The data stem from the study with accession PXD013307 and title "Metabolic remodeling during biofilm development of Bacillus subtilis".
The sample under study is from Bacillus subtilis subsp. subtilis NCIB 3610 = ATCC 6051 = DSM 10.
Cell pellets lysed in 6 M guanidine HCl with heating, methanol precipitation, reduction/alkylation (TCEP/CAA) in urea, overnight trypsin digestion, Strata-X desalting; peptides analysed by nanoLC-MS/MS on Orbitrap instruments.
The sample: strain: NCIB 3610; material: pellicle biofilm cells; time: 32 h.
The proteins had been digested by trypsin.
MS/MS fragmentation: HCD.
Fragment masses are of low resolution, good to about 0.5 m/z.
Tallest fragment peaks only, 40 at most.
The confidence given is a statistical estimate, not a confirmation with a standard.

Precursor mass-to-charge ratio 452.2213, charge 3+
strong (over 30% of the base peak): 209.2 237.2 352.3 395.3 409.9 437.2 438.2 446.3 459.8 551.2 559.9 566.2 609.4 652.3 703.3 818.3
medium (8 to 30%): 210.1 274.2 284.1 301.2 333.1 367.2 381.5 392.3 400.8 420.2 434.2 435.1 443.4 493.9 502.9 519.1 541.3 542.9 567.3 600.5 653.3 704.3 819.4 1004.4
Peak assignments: 274.2 y2 +VR; 437.2 y3 +Y; 566.2 y4 +E; 703.3 y5 +H; 352.3 y5^2; 818.3 y6 +D; 409.9 y6^2; 1004.4 y8 +SV; 502.9 y8^2; 559.9 y9^2 +N; 609.4 y10^2 +V; 237.2 b2 +HV; 652.3 b6; 395.3 b7^2 +H; 541.3 b9^2 +EY; 493.9 y8-18^2; 600.5 y10-18^2; 333.1 b3-18; 209.2 a2; 420.2 y3-17 or b4-18; 446.3 parent-18^3; 567.3 y4+i; 653.3 b6+i; 704.3 y5+i; 819.4 y6+i
Peptide: HVNSVDHEYVR
Probability correct: 0.99
Elemental formula: C58H87N19O19
Calculated monoisotopic mass: 1353.6426 Da
Explained intensity: 78%
Bonds covered: 8 of 10
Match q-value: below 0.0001
From protein: Uncharacterized ABC transporter extracellular-binding protein YurO (yurO, O32156)
Protein positions: 248-258
Order taken from the database: S4-V5, V10-R11